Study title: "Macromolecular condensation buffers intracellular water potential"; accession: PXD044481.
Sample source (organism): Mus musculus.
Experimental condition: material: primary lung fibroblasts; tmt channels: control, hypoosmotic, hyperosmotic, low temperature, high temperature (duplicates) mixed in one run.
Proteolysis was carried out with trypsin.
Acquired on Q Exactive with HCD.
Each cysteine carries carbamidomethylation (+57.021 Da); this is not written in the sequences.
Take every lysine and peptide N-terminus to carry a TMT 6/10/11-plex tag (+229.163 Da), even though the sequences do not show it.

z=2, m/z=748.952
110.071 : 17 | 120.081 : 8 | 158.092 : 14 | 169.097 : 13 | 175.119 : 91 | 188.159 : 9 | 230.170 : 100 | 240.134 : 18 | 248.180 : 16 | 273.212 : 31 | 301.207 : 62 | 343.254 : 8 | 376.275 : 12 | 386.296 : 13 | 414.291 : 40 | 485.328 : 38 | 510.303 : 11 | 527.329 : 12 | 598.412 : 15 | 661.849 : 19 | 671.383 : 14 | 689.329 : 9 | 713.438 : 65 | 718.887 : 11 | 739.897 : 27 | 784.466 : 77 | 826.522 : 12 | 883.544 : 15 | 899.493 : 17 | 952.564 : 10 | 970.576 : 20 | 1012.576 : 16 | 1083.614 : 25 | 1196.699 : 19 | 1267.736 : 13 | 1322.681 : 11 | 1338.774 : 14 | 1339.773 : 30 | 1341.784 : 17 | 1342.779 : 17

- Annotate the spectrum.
  175.119 = y1, 527.329 = y5, 671.383 = y7, 784.466 = y8, 899.493 = y9, 1012.576 = y10, 1083.614 = y11, 1196.699 = y12, 301.207 = b1, 414.291 = b2, 485.328 = b3, 598.412 = b4, 713.438 = b5, 826.522 = b6, 883.544 = b7, 970.576 = b8, 158.092 = y1-17, 510.303 = y5-17, 952.564 = b8-18, 273.212 = a1, 386.296 = a2, 169.097 = internal-PA, 240.134 = internal-PAA, 230.170 = intact tag

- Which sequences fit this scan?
  ALALDLGSPAALR
Estimated probability: 99%
Close rivals: none found

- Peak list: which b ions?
  b1, b2, b3, b4, b5, b6, b7 and b8.

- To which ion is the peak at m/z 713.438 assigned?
  m/z 713.438 is due to b5, that is, the first 5 residues (ALALD), charge 1+.